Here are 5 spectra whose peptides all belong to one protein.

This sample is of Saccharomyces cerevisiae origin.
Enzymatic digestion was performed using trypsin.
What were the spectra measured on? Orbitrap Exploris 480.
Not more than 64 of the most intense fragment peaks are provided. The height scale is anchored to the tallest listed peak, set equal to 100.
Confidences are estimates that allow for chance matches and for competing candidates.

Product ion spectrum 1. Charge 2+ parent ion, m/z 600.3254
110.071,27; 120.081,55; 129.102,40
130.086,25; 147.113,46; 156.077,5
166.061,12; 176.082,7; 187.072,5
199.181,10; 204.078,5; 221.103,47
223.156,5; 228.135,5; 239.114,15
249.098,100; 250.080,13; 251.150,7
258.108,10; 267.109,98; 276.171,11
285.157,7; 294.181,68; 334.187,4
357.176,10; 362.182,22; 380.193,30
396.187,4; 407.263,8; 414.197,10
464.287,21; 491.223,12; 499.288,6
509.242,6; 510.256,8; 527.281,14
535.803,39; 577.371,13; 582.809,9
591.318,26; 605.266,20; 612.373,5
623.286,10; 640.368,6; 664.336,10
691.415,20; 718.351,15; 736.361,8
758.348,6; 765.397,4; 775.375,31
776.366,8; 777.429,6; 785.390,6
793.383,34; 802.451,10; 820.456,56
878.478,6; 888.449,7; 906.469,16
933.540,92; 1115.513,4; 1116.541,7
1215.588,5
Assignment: EHLENLGIFK
Match probability: 99%
Peak labels:
147.11,y1+
294.18,y2+
407.26,y3+
464.29,y4+
577.37,y5+
691.42,y6+
820.46,y7+
933.54,y8+
535.80,y9++
267.11,b2+
380.19,b3+
736.36,b6+
793.38,b7+
906.47,b8+
129.10,y1-H2O+
130.09,y1-NH3+
276.17,y2-H2O+
802.45,y7-H2O+
249.10,b2-H2O+
362.18,b3-H2O+
491.22,b4-H2O+
605.27,b5-H2O+
718.35,b6-H2O+
775.38,b7-H2O+
888.45,b8-H2O+
239.11,a2+
878.48,a8+
591.32,prec-H2O++
223.16,internal HL-CO
228.14,internal NL
251.15,internal HL
285.16,internal NLG
357.18,internal LEN
414.20,internal ENLG
110.07,immonium H
120.08,immonium F

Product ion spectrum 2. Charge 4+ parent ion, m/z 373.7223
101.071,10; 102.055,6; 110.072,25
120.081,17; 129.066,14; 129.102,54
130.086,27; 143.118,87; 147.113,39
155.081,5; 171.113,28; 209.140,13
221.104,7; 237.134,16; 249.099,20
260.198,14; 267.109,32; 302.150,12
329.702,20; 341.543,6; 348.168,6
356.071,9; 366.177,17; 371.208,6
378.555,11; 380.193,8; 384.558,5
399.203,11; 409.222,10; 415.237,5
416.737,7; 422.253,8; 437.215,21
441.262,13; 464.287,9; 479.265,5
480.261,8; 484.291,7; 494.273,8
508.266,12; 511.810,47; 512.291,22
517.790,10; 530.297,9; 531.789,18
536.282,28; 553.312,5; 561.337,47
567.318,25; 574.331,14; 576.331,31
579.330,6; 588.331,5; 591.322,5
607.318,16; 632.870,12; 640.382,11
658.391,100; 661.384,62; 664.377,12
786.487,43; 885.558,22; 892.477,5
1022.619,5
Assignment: VAGIEHVKPPGFIK
Match probability: 99%
Peak labels:
147.11,y1+
260.20,y2+
464.29,y4+
561.34,y5+
658.39,y6+
329.70,y6++
786.49,y7+
885.56,y8+
1022.62,y9+
511.81,y9++
341.54,y9+++
576.33,y10++
384.56,y10+++
632.87,y11++
422.25,y11+++
661.38,y12++
441.26,y12+++
171.11,b2+
607.32,b6+
129.10,y1-H2O+
130.09,y1-NH3+
567.32,y10-H2O++
664.38,b13-H2O++
143.12,a2+
101.07,internal AG-CO
129.07,internal AG
155.08,internal PG
209.14,internal HV-CO
237.13,internal HV
249.10,internal EH-H2O
267.11,internal EH
302.15,internal PGF
348.17,internal EHV-H2O
366.18,internal EHV
380.19,internal IEH
399.20,internal PPGF
415.24,internal PGFI
437.22,internal GIEH
494.27,internal EHVK
102.06,immonium E
110.07,immonium H
120.08,immonium F

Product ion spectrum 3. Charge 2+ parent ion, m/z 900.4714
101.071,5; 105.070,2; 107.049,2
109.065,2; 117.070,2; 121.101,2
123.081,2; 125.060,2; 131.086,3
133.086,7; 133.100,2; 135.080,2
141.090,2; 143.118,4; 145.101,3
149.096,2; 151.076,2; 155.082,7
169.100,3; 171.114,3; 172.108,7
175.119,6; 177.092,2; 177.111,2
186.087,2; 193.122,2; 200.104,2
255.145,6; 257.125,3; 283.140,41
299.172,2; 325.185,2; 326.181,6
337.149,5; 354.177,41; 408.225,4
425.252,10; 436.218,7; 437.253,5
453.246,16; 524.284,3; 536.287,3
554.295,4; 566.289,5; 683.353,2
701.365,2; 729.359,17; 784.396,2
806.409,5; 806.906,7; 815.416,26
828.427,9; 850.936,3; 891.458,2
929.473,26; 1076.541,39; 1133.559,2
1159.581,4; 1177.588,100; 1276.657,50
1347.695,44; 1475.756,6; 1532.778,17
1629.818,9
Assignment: VAPGQAVTFTVYEYVR
Match probability: 99%
Peak labels:
175.12,y1+
437.25,y3+
566.29,y4+
729.36,y5+
828.43,y6+
929.47,y7+
1076.54,y8+
1177.59,y9+
1276.66,y10+
1347.70,y11+
1475.76,y12+
1532.78,y13+
1629.82,y14+
815.42,y14++
850.94,y15++
171.11,b2+
325.19,b4+
453.25,b5+
524.28,b6+
1159.58,y9-H2O+
806.41,y14-H2O++
806.91,y14-NH3++
436.22,b5-NH3+
143.12,a2+
425.25,a5+
891.46,prec-H2O++
155.08,internal PG
172.11,internal QA-CO
186.09,internal GQ
200.10,internal QA
257.13,internal GQA
283.14,internal PGQ
299.17,internal QAV
354.18,internal APGQ
554.30,internal PGQAVT
101.07,immonium Q

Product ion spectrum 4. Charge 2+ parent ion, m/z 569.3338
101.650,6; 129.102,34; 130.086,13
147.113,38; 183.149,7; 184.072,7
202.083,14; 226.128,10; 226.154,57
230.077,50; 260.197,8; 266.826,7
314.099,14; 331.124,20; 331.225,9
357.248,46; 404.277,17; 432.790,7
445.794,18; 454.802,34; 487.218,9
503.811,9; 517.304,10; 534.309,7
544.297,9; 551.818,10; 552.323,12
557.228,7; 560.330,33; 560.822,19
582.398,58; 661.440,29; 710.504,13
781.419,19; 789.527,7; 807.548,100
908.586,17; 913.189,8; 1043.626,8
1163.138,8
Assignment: NDTPKPKPLK
Match probability: 99%
Peak labels:
147.11,y1+
260.20,y2+
357.25,y3+
582.40,y5+
807.55,y7+
404.28,y7++
908.59,y8+
454.80,y8++
230.08,b2+
331.12,b3+
781.42,b7+
129.10,y1-H2O+
130.09,y1-NH3+
445.79,y8-H2O++
314.10,b3-NH3+
202.08,a2+
560.33,prec-H2O++
560.82,prec-NH3++
226.15,internal PK
661.44,internal PKPKPL

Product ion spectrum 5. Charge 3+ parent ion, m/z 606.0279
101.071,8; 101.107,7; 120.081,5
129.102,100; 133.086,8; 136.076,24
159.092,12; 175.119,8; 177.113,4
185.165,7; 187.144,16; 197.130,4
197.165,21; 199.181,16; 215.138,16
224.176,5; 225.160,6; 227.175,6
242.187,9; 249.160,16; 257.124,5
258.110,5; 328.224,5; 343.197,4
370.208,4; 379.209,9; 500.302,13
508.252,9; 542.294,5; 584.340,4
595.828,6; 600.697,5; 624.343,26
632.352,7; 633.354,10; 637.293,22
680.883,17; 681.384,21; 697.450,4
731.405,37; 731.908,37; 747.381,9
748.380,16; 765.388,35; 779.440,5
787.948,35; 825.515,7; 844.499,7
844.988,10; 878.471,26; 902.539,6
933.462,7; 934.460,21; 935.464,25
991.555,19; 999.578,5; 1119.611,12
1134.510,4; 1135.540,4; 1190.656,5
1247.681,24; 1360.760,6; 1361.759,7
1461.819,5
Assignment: KIITIGAQLLKEEGFR
Match probability: 99%
Peak labels:
175.12,y1+
379.21,y3+
508.25,y4+
637.29,y5+
765.39,y6+
878.47,y7+
991.56,y8+
1119.61,y9+
1190.66,y10+
595.83,y10++
1247.68,y11+
624.34,y11++
1360.76,y12+
680.88,y12++
1461.82,y13+
731.41,y13++
787.95,y14++
844.50,y15++
242.19,b2+
825.52,b8+
747.38,y6-H2O+
779.44,y14-NH3++
224.18,b2-H2O+
225.16,b2-NH3+
101.11,a1+
187.14,internal IT-CO
197.13,internal IT-H2O
199.18,internal II-CO
215.14,internal IT
227.18,internal II
257.12,internal GAQ
328.22,internal IIT
343.20,internal TIGA
370.21,internal IGAQ
101.07,immonium Q
120.08,immonium F
681.38,y12++ isotope
731.91,y13++ isotope
1361.76,y12+ isotope

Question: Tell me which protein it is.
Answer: Succinate/fumarate mitochondrial transporter (SFC1, P33303).

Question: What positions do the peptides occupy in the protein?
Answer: VAGIEHVKPPGFIK (44-57), KIITIGAQLLKEEGFR (258-273), VAPGQAVTFTVYEYVR (286-301), EHLENLGIFK (302-311), NDTPKPKPLK (313-322).

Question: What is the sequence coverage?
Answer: The peptides include 66 of the 322 residues of the protein (20%).